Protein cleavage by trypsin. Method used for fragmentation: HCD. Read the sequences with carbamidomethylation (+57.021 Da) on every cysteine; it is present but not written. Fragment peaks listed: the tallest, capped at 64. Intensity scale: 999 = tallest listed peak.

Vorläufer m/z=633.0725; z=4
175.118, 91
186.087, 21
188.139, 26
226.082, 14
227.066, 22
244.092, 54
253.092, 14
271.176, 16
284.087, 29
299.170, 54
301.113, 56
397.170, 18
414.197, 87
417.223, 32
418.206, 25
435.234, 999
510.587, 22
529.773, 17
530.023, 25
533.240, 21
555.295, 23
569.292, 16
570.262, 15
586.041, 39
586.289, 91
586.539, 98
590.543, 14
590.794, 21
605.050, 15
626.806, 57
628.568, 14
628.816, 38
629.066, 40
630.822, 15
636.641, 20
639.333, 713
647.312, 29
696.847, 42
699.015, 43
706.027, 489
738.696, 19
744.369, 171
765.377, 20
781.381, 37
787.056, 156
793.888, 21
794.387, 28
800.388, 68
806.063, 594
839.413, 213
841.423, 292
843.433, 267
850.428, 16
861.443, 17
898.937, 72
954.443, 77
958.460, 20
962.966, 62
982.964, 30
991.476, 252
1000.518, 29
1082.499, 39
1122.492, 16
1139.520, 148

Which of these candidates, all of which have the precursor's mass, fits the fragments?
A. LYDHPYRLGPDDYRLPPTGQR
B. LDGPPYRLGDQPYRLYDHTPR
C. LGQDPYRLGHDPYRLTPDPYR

Option C: LGQDPYRLGHDPYRLTPDPYR. Matched b and y ions stand at 3 for A, 2 for B and 21 for C.

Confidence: almost certain
Peak annotations:
175.118 → y1
435.234 → y3
647.312 → y5
861.443 → y7
639.333 → y10^2
696.847 → y11^2
765.377 → y12^2
510.587 → y12^3
793.888 → y13^2
850.428 → y14^2
706.027 → y17^3
744.369 → y18^3
787.056 → y19^3
590.543 → y19^4
806.063 → y20^3
299.170 → b3
414.197 → b4
1000.518 → b9
569.292 → b10^2
626.806 → b11^2
418.206 → b11^3
699.015 → b18^3
417.223 → y3-H2O
843.433 → y7-H2O
630.822 → y10-NH3^2
841.423 → y14-H2O^2
397.170 → b4-NH3
271.176 → a3
628.568 → parent-H2O^4
628.816 → parent-NH3^4
186.087 → int. GQ
244.092 → int. QD
253.092 → int. HD
301.113 → int. GQD
590.794 → y19^4 M+1
629.066 → parent-NH3^4 M+1
794.387 → y13^2 M+1